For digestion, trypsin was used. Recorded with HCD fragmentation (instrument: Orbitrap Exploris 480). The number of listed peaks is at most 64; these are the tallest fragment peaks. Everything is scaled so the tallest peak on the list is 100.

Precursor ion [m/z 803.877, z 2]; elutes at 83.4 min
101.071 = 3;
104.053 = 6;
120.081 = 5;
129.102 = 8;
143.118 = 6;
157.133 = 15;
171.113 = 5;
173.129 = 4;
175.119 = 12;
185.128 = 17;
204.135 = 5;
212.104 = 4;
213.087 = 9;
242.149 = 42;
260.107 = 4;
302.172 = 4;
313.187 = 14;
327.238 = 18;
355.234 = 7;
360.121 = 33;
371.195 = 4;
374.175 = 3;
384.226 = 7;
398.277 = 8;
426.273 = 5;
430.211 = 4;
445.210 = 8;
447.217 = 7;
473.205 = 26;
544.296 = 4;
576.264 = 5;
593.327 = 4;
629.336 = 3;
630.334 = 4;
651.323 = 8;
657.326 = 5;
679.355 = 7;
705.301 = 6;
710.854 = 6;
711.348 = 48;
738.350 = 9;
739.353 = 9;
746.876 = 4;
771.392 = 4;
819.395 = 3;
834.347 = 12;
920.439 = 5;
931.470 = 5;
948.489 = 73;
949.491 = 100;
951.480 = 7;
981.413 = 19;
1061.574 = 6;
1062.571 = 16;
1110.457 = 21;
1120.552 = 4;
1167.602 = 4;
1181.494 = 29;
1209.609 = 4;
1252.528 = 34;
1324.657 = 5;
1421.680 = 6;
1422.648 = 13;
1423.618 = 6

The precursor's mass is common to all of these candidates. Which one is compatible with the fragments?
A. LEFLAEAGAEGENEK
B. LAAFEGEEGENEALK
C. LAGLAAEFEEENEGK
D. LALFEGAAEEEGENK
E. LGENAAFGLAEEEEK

C, that is, LAGLAAEFEEENEGK.

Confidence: 0.90
Peaks accounted for:
204.135	y2 +GK
447.217	y4 +NE
576.264	y5 +E
705.301	y6 +E
834.347	y7 +E
981.413	y8 +F
1110.457	y9 +E
1181.494	y10 +A
1252.528	y11 +A
1422.648	y13 +GL
185.128	b2 +LA
242.149	b3 +G
355.234	b4 +L
426.273	b5 +A
129.102	y1-H2O
157.133	a2
327.238	a4
398.277	a5
313.187	int(AGLA)
120.081	immonium F
Likely interfering peptide: LAPDM[Oxidation]LPLSGQYQR, 2+, precursor 802.91. Ions: y1 175.119, y5 651.323, b6 657.326, y6 738.350, y8 948.489, y9 1061.574